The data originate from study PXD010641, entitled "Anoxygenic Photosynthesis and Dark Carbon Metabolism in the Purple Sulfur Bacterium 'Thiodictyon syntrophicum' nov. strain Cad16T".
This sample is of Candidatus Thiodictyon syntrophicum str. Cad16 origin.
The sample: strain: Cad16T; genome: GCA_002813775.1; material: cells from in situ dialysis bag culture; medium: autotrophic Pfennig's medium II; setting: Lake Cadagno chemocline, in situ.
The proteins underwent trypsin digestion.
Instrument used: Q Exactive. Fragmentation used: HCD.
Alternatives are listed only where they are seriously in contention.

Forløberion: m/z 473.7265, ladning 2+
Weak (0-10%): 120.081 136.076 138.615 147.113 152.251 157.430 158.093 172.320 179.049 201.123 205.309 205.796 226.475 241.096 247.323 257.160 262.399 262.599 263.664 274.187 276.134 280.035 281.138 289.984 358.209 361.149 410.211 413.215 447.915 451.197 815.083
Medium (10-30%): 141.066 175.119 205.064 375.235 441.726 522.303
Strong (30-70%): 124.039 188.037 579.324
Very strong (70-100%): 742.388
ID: GM(+15.99)YGFTVR - very strong
Elemental formula: C42H63N11O12S
Calculated mass: 945.4378 Da
Mass error: +0.6 ppm
Bond coverage: 6 of 7
Protein match: Heat-shock protein (THSYN_11770, A0A2K8U7K3)
Location: 53-60
Species: Candidatus Thiodictyon
Order not shown by the fragments: G1-M2
Fragment matches: 120.08 (Imm-F); 136.08 (Imm-Y); 141.07 (b2-CH4SO); 158.09 (y1-NH3); 175.12 (y1); 201.12 (internal TV); 205.06 (b2); 257.16 (y2-NH3); 274.19 (y2); 358.21 (y3-NH3); 361.15 (b4-CH4SO); 375.24 (y3); 441.73 (p-CH4SO^2); 522.30 (y4); 579.32 (y5); 742.39 (y6)